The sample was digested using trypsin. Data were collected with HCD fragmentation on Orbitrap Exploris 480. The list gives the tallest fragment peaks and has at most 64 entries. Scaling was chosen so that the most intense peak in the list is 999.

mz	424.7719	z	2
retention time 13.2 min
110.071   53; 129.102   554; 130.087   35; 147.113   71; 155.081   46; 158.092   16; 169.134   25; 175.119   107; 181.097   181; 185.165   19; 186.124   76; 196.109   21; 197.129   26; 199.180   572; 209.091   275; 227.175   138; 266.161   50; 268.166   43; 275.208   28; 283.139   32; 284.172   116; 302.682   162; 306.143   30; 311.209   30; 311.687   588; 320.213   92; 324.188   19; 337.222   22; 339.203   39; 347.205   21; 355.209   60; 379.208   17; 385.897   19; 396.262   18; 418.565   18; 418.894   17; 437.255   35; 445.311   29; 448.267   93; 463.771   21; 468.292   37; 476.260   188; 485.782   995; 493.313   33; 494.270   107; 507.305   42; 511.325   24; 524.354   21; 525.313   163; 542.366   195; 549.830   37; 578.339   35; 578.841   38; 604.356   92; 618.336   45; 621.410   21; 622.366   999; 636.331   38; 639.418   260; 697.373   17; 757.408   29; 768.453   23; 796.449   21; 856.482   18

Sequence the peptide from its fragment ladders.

The precursor ion at m/z 424.7719 carries charge 2+, so its neutral mass is 847.529 Da.

With water plus a proton (19.018) as the starting point, the y ladder from the C-terminus reads:
y1 147.113: +128.095 = K
y2 284.172: +137.059 = H
y3 355.209: +71.037 = A
y4 468.292: +113.083 = L/I
y5 525.313: +57.021 = G
y6 622.366: +97.053 = P
The last y ion falls 226.17 short of MH+, which corresponds to tentatively L/I + L/I

Result: <gap 226.17>PGLAHK, incomplete where a mass is shown. I and L are not distinguished.

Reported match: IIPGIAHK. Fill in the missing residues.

226.17 Da is II, whose residues add up to 226.168.
The whole peptide comes to 847.528 Da, against 847.529 measured.

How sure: near certain
Identified fragments:
- y1, 147.113
- y2, 284.172
- y3, 355.209
- y4, 468.292
- y5, 525.313
- y6, 622.366
- y6 2+, 311.687
- b2, 227.175
- y1-H2O, 129.102
- y1-NH3, 130.087
- y2-H2O, 266.161
- a2, 199.180
- int. IPG, 268.166
- int. PGIA, 339.203
- int. GIAH, 379.208
- int. PGIAH, 476.260
- immonium H, 110.071